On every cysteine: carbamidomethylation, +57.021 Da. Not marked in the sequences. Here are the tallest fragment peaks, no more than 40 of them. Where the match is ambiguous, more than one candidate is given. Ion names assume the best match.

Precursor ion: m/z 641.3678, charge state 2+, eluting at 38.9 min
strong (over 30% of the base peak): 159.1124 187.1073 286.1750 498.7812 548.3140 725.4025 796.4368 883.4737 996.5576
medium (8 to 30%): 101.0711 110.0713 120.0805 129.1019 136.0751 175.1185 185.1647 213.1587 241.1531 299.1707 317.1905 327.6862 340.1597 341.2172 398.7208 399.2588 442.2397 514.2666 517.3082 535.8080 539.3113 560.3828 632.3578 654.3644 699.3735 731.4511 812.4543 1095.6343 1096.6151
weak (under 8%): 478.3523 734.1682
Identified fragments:
  175.1185 y1
  317.1905 y3
  517.3082 y5
  654.3644 y6
  327.6862 y6++
  725.4025 y7
  796.4368 y8
  398.7208 y8++
  883.4737 y9
  442.2397 y9++
  996.5576 y10
  498.7812 y10++
  548.3140 y11++
  187.1073 b2
  286.1750 b3
  399.2588 b4
  539.3113 b6-H2O
  159.1124 a2
  632.3578 p-H2O++
  185.1647 int(VL-CO)
  213.1587 int(VL)
  110.0713 imm. H
Possible identities:
* SVVLSAAHTVAAR (prob. 99%)
PTMs: none; Molecular formula: C55H96N18O17; Monoisotopic mass: 1280.7201 Da; Backbone bonds with an ion: 9 of 12; Protein match: Patatin-like phospholipase domain-containing protein 6 (PNPLA6, Q8IY17); Protein positions: 621-633; Species: Homo sapiens; Precursor neutral mass: 1280.721 Da

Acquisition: Source species: Homo sapiens. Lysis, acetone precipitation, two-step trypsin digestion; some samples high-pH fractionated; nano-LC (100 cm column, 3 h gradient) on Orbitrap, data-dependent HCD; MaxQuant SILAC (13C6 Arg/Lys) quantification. The sample: strain: HCA2-hTert; material: primary fibroblasts; genotype: ATG5 knockout; treatment: heavy SILAC labeling (13C6 Arg, 13C6 Lys); time: 4 days of labeling; medium: SILAC MEM with 15% dialyzed FBS; setting: confluent quiescent culture; fraction: 6. The experiment used HCD for fragmentation.